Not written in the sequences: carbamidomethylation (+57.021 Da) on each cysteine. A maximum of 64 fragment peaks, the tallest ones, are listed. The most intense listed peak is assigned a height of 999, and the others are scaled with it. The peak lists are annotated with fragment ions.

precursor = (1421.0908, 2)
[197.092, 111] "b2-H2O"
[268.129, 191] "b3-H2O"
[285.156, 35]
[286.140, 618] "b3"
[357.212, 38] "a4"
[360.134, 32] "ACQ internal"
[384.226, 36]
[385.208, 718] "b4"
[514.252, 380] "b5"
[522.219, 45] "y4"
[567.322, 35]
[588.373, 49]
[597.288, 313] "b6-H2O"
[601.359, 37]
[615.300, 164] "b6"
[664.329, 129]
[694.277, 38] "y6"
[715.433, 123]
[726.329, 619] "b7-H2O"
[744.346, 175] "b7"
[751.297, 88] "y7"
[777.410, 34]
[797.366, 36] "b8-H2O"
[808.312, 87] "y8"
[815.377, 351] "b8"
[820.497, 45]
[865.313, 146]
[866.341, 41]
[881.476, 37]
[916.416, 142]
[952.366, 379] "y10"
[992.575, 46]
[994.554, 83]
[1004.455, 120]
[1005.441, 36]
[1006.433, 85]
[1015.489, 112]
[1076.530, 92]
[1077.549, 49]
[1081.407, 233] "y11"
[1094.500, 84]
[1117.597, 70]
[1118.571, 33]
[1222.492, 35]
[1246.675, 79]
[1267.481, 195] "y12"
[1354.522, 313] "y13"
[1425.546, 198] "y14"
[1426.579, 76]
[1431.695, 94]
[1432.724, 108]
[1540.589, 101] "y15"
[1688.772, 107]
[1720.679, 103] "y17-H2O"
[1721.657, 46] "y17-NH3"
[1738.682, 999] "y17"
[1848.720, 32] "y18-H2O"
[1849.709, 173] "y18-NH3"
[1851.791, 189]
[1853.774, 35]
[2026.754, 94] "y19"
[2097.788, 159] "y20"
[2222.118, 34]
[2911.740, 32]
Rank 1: [Acetyl]-ATAVETEACQPTDASWESGGGGDDEMK
Match probability: 99%
Molecular formula: C114H173N31O50S2; Theoretical neutral mass: 2840.1389 Da; Precursor mass error: +9.9 ppm; Intensity explained: 74%; Bond coverage: 17 of 26; Residues whose order the peaks leave open: A1-A3, C9-Q10, P11-T12, S18-G19, G22-D23, D24-K27

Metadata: Sample origin: Homo sapiens. Sample details: run type: fraction series; material: cell lysate tryptic digest; method: 2D SCX-RP UHPLC-MS/MS, long gradients; fraction: SCX flow-through. For digestion, trypsin was used. Fragment ions were generated by HCD.